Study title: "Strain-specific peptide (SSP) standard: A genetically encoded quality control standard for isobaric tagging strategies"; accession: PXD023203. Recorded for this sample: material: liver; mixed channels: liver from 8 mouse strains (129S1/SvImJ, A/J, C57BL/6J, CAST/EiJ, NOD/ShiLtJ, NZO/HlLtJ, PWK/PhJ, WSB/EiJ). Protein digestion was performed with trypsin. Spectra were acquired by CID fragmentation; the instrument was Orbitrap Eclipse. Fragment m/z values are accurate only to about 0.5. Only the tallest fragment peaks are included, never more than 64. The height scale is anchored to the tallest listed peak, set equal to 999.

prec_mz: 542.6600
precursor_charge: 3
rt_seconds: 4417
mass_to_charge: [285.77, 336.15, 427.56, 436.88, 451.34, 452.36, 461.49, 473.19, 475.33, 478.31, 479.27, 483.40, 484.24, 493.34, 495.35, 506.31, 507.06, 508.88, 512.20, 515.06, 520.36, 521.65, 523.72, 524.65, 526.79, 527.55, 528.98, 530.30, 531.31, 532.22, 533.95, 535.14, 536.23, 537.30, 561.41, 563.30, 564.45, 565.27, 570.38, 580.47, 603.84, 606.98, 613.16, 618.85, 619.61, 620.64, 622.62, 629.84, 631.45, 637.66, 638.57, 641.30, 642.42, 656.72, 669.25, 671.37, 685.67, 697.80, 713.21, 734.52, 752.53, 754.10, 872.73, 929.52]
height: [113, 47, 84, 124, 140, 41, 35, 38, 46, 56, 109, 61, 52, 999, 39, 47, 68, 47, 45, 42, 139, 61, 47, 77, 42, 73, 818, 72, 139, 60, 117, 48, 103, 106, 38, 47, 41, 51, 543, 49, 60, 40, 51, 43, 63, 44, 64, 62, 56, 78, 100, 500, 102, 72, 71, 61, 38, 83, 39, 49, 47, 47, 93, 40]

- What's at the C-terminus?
  Arginine (R)

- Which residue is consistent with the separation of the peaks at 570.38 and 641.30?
  Between the peaks lies a gap of 70.92, matching alanine (A), for which the residue mass is 71.04.

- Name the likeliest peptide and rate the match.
  [TMTpro]-AVPVSNIAPAAVGR 99%

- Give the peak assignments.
  - y5+, 473.19
- y6+ +P, 570.38
- y6++, 285.77
- y7+ +A, 641.30
- y10++ +SNI, 478.31
- b2+ +[TMTpro]-AV, 475.33
- b4+ +PV, 671.37
- b6+ +SN, 872.73
- b6++, 436.88
- b7++ +I, 493.34
- b8++ +A, 528.98
- b12++, 697.80
- y7+ isotope, 642.42